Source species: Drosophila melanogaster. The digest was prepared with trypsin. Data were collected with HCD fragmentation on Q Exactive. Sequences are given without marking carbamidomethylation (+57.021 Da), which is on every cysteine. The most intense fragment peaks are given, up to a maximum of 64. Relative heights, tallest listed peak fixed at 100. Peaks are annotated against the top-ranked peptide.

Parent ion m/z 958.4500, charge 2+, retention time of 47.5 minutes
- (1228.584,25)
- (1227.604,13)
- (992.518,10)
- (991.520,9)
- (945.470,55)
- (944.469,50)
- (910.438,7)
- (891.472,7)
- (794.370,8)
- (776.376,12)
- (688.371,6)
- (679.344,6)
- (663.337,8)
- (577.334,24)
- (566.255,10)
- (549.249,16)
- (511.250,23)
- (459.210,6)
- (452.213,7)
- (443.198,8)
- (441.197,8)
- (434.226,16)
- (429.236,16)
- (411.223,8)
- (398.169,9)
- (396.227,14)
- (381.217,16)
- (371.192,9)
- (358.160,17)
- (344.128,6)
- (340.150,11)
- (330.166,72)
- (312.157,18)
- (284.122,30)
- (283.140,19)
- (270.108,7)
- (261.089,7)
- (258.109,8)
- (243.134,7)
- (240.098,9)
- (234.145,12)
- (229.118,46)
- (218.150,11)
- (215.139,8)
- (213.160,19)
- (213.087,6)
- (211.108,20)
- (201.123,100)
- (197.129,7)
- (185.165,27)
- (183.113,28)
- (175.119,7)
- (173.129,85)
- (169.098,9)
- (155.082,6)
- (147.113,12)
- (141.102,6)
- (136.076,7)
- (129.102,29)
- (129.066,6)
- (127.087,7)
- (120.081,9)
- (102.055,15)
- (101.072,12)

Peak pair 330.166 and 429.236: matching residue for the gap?
Observed 99.070, residue mass 99.068, matched to valine (V).

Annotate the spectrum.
{"147.113": "y_1 +K", "218.150": "y_2 +A", "434.226": "y_4 +SE", "549.249": "y_5 +D", "776.376": "y_7 +NL", "944.469": "y_9 +PA", "1227.604": "y_12 +PAD", "201.123": "b_2 +TV", "330.166": "b_3 +E", "429.236": "b_4 +V", "129.102": "y_1-H2O", "183.113": "b_2-H2O", "312.157": "b_3-H2O", "411.223": "b_4-H2O", "173.129": "a_2", "141.102": "int(PA-CO)", "169.098": "int(PA)", "211.108": "int(VE-H2O)", "213.087": "int(DP)", "229.118": "int(VE)", "261.089": "int(EM)", "283.140": "int(PAN)", "284.122": "int(PAD)", "340.150": "int(EVE-H2O)", "358.160": "int(EVE)", "396.227": "int(PANL)", "398.169": "int(DPAN)", "452.213": "int(PADPA)", "511.250": "int(PANLD)", "566.255": "int(PADPAN)", "102.055": "E immonium", "945.470": "y_9 iso1"}

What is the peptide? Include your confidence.
- TVEVEMPADPANLDSEAK: 0.99

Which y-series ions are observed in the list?
y1, y2, y4, y5, y7, y9 and y12.

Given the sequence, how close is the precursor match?
Compared with the calculated m/z (958.4513), the error amounts to -1.4 ppm.